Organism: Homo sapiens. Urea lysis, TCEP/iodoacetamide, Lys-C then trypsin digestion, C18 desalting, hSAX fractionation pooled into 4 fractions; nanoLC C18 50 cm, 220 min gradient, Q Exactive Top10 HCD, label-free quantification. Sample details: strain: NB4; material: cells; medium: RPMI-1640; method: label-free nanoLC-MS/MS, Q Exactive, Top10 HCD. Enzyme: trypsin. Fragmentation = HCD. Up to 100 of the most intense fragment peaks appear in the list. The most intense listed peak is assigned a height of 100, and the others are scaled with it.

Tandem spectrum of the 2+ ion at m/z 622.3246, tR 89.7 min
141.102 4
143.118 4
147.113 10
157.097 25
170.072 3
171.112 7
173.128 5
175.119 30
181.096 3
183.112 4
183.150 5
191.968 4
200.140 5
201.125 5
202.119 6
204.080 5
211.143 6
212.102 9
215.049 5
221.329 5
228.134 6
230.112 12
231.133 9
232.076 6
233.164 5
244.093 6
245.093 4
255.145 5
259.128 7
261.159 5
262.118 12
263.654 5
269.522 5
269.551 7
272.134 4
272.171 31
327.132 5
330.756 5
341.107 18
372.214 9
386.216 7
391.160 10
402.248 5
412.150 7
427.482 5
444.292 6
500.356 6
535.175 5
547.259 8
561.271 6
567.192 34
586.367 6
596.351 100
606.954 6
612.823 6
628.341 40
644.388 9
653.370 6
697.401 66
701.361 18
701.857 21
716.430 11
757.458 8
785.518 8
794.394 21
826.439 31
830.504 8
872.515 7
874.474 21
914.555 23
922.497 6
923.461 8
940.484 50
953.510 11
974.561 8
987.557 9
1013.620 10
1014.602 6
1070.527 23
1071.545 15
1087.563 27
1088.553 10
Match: (+43.01)-IFNETPINPR [0.99]
Monoisotopic mass: 1242.6357 Da
Error: -0.8 ppm
From protein: Coatomer subunit gamma-2 (COPG2, Q9UBF2)
Protein's organism: Homo sapiens
Residues whose order the peaks leave open: P6-I7
Interpreted peaks: y1 +R (175.119) | y2 +P (272.171) | y3 +N (386.216) | y5 +PI (596.351) | y6 +T (697.401) | y7 +E (826.439) | y8 +N (940.484) | y9 +F (1087.563) | b1 +(+43.01)-I (157.097) | b4 +FNE (547.259) | y2-NH3 (255.145) | y8-NH3 (923.461) | y9-NH3 (1070.527) | int(PI-CO) (183.150) | int(IN-CO) (200.140) | int(PI) (211.143) | int(NP) (212.102) | int(IN) (228.134) | int(NE) (244.093) | int(FN) (262.118) | int(FNE) (391.160)